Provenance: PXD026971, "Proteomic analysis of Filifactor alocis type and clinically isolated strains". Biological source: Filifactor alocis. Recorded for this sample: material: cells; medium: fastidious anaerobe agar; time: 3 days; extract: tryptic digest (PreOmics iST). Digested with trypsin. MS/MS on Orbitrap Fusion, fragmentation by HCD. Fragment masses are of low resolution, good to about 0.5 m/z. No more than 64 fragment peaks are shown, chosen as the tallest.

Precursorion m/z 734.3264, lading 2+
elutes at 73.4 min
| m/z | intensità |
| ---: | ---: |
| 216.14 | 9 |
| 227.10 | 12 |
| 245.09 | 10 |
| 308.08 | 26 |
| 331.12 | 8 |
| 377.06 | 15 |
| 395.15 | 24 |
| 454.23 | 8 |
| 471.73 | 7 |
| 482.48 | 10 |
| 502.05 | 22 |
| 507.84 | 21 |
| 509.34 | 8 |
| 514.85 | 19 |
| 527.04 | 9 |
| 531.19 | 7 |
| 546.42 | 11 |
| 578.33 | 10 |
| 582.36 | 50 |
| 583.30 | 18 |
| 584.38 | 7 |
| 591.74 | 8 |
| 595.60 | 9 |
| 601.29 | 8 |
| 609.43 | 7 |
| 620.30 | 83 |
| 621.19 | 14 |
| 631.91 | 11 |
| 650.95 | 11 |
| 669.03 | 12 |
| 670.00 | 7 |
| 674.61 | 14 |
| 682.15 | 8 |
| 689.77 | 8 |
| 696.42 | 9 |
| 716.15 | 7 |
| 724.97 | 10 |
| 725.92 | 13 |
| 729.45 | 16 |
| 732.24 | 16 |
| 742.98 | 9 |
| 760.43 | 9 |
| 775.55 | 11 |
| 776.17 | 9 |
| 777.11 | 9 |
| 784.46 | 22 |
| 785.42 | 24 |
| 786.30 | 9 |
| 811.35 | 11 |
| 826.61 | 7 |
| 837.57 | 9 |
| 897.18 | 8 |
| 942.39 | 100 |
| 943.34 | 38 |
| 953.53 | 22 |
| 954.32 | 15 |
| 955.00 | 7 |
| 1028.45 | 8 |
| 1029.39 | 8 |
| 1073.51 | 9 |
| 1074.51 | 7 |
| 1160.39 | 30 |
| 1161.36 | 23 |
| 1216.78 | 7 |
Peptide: C(cam)M(ox)SMPLWREEI (99%)
Formula: C62H98N16O19S3
Backbone bonds with an ion: 5 of 10
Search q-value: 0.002
Source protein: Arginine deiminase (arcA, D6GTZ4)
Species: Filifactor alocis
Residues the ladder does not order: C1-M2, P5-L6, R8-I11
Marked peaks:
546.42: y_4
732.24: y_5
942.39: y_7
471.73: y_7(2+)
1073.51: y_8
1160.39: y_9
308.08: b_2
395.15: b_3
377.06: b_3-18
943.34: y_7 13C
1074.51: y_8 13C
1161.36: y_9 13C